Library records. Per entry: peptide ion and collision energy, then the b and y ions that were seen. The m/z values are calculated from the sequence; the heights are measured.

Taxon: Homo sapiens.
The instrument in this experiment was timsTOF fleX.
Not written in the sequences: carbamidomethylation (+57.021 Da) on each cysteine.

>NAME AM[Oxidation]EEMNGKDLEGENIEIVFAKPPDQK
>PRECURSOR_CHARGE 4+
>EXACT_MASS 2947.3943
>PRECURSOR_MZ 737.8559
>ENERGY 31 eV
390.20[94] y3
465.76[100] y8^2
511.70[58] b9^2
584.30[49] y5
608.21[19] b5
632.76[44] b11^2
636.35[79] y11^2
692.90[41] y12^2
712.40[39] y6
749.92[51] y13^2
782.82[48] b14^2
783.44[59] y7
842.95[33] y15^2
903.88[43] b16^2
907.47[74] y16^2
930.50[20] y8
1029.57[8] y9

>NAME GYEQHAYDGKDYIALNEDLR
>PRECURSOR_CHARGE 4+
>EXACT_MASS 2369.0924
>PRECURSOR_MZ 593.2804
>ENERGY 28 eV
288.20[14] y2
380.20[37] y6^2
403.23[29] y3
532.27[38] y4
615.25[28] b5
632.77[48] b11^2
646.32[100] y5
686.29[61] b6
703.87[30] y12^2
714.30[44] b12^2
759.40[39] y6
770.84[79] b13^2
806.36[56] b14^2
830.44[27] y7
862.90[17] b15^2
943.52[26] y8
946.96[28] y16^2
964.38[22] b8
1021.40[12] b9
1106.58[24] y9
1149.50[16] b10

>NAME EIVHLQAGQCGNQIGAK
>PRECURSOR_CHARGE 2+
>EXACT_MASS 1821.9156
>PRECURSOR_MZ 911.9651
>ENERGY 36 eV
479.26[77] b4
592.35[70] b5
630.36[54] y6
791.44[72] b7
847.41[43] y8
1032.49[61] y10
1103.53[16] y11
1231.58[100] y12
1307.62[11] b12